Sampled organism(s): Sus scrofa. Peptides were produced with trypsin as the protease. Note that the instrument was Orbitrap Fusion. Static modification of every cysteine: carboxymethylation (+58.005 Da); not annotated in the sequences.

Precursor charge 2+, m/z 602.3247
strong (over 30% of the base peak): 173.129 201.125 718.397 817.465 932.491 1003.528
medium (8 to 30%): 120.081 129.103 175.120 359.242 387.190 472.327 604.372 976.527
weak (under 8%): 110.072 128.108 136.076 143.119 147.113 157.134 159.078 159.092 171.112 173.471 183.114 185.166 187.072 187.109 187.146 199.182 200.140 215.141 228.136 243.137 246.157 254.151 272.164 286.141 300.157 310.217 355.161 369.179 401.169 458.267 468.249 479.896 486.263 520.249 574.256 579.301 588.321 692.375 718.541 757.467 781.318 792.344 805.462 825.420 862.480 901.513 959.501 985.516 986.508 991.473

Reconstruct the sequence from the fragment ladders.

In neutral form, the 2+ precursor at m/z 602.3247 has a mass of 1202.635 Da.

y series, C-terminal end first, starting from the mass of water plus a proton (19.018):
y1 175.120: +156.102 = R
y2 246.157: +71.037 = A
y3 359.242: +113.085 = L/I
y4 472.327: +113.085 = L/I
y6 718.397: +246.070 = tentatively D + M, order unknown
y7 817.465: +99.068 = V
y8 932.491: +115.026 = D
y9 1003.528: +71.037 = A
The gap from the last y ion to the whole peptide (MH+) is 200.11, which corresponds to tentatively L/I + S, or T + V, order unknown

The b ions, taken from the N-terminus, build up from a proton (1.007):
b2 201.125: +200.118 = tentatively L/I + S, or T + V, order unknown
b3 272.164: +71.039 = A
b4 387.190: +115.026 = D
b5 486.263: +99.073 = V

From these steps alone: [gap 200.118]ADV[gap 246.070]LLAR. Any L could be I.

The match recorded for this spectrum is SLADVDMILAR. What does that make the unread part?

SL weighs 200.116, for the gap of 200.118.
DM weighs 246.067, for the gap of 246.070.
Total: 1202.633 Da calculated, 1202.635 Da from the precursor.

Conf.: firm
Matched peaks:
y1+ 175.120
y2+ 246.157
y3+ 359.242
y4+ 472.327
y6+ 718.397
y7+ 817.465
y8+ 932.491
y9+ 1003.528
b2+ 201.125
b3+ 272.164
b4+ 387.190
b5+ 486.263
y9-H2O+ 985.516
y9-NH3+ 986.508
b2-H2O+ 183.114
b3-H2O+ 254.151
b4-H2O+ 369.179
b5-H2O+ 468.249
a2+ 173.129
a5+ 458.267
int AD-CO 159.078
int AD 187.072
int ADV 286.141
int LAD 300.157
int ADVD 401.169